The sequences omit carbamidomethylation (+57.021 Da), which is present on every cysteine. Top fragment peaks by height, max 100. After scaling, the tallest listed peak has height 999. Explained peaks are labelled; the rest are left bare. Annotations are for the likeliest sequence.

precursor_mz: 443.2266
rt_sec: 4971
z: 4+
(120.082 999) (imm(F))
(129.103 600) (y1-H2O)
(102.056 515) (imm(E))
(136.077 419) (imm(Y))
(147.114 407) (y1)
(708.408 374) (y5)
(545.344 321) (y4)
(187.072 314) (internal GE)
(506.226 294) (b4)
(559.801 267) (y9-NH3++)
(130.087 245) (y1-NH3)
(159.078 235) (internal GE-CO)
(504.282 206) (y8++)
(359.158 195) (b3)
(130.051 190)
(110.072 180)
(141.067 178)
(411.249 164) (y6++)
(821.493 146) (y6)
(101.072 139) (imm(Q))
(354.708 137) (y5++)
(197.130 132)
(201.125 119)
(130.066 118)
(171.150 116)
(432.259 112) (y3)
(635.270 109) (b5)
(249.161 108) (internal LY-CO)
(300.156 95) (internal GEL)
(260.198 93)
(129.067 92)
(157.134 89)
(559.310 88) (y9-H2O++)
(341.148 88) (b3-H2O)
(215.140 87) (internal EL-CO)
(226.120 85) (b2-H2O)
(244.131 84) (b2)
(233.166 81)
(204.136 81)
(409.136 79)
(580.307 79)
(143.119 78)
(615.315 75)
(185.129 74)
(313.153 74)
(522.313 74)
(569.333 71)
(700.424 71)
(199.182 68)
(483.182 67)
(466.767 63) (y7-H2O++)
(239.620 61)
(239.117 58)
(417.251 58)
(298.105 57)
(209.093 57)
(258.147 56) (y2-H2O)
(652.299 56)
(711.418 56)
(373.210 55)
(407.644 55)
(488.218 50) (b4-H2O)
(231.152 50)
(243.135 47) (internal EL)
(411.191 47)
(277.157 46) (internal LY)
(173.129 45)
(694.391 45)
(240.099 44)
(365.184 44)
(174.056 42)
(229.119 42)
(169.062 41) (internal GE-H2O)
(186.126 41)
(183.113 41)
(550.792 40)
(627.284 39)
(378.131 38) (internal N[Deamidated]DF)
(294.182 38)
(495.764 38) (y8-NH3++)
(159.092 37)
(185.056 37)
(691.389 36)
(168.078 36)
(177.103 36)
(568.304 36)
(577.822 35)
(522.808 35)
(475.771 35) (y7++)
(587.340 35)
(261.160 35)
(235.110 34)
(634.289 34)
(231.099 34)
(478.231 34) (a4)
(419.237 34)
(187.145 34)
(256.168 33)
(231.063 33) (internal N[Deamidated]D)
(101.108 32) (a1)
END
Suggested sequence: KN[Deamidated]DFEQGELYLREK (0.99)
PTMs: deamidation on N2
Formula: C78H120N20O27
Share of listed intensity explained: 65%
Protein match: Serine beta-lactamase-like protein LACTB, mitochondrial (LACTB, P83111)
Observed mass: 1768.877 Da

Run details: The analysed material came from Homo sapiens. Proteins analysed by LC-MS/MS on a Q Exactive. Conditions of this sample: method: Q Exactive, LC-MS/MS. The proteins had been digested by trypsin. The peptide ions were fragmented by HCD.